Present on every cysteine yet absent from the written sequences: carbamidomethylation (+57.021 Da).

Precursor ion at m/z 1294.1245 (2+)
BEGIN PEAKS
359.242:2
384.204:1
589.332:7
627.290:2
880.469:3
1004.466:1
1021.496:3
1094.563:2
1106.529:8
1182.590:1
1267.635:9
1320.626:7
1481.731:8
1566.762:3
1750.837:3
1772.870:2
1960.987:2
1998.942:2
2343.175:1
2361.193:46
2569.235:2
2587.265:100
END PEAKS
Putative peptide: (pyro)-QDPFRPLPGDVDFVPYGDTEALR - fairly confident, 90%
Modified residues: cyclisation to pyroglutamate on the N-terminus | Elemental formula: C118H171N29O37 | Calculated mass: 2586.2391 Da | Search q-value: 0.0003 | Source protein: Acetylornithine aminotransferase (argD2, A0ABY3ZAG6) | Order not fixed by the main ion series: Q1-D2, P3-R5, P6-L7, P8-D10, V11-D12, F13-V14, P15-D18, T19-E20, A21-R23
Explained peaks: y3+ (359.242); y5+ (589.332); y9+ (1021.496); y11+ (1267.635); y13+ (1481.731); y16+ (1750.837); y18+ (1960.987); y21+ (2361.193); b5+ (627.290); b10+ (1106.529); b12+ (1320.626); b14+ (1566.762); b18+ (1998.942); y9-NH3+ (1004.466); y21-H2O+ (2343.175); precursor+ (2587.265)

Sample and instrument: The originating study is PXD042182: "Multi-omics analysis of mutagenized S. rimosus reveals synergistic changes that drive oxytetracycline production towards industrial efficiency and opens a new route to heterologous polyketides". This sample is of Streptomyces rimosus subsp. rimosus origin. The sample: material: cells. Protease used: trypsin. Source instrument: Q Exactive HF. Where isotope peaks gave a fragment's charge, it was converted to its singly charged m/z.